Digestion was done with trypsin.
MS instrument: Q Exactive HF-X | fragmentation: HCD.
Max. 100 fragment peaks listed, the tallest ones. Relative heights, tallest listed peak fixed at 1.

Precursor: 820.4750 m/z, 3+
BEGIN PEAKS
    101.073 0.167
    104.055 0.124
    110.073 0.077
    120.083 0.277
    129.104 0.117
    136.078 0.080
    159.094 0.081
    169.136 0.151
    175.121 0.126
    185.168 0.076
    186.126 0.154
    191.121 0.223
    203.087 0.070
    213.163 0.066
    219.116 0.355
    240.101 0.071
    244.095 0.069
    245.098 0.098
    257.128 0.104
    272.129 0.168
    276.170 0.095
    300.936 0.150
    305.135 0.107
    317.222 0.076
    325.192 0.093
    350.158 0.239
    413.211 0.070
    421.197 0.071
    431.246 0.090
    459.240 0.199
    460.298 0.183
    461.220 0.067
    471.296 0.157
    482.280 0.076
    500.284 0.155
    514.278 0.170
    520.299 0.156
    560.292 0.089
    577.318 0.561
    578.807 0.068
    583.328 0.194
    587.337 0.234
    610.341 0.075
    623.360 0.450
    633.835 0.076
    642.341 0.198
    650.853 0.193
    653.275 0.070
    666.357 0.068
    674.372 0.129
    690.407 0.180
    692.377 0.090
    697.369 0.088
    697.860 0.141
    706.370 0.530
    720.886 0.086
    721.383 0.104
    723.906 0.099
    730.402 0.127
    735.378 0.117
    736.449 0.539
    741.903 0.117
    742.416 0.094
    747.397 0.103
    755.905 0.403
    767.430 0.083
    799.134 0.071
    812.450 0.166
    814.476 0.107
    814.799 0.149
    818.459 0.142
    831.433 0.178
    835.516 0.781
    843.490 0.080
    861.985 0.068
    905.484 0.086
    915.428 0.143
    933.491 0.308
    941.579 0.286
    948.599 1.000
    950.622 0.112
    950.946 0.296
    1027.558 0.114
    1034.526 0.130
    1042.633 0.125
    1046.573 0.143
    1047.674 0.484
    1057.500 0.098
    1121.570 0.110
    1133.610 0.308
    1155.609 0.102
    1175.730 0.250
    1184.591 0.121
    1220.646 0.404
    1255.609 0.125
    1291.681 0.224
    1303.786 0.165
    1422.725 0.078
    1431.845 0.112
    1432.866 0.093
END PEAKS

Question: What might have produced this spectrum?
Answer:
* QPLHKPMPVQQQVIVLYALTR | very likely

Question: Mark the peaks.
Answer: {"101.073": "a1", "104.055": "immonium M", "110.073": "immonium H", "136.078": "immonium Y", "175.121": "y1", "186.126": "y3-H2O^2", "276.170": "y2", "325.192": "PVQ internal", "459.240": "b4-NH3", "460.298": "y4", "587.337": "b5-NH3", "623.360": "y5", "736.449": "y6", "814.799": "parent-NH3^3", "835.516": "y7", "948.599": "y8", "1047.674": "y9", "1175.730": "y10", "1303.786": "y11", "1431.845": "y12"}
Another precursor seems to contribute: AFQNVASFDDTMVEAVSDETRK [z=3] - b2 219.116, b4 461.220, b5 560.292, y6 735.378, y8 905.484, y9 1034.526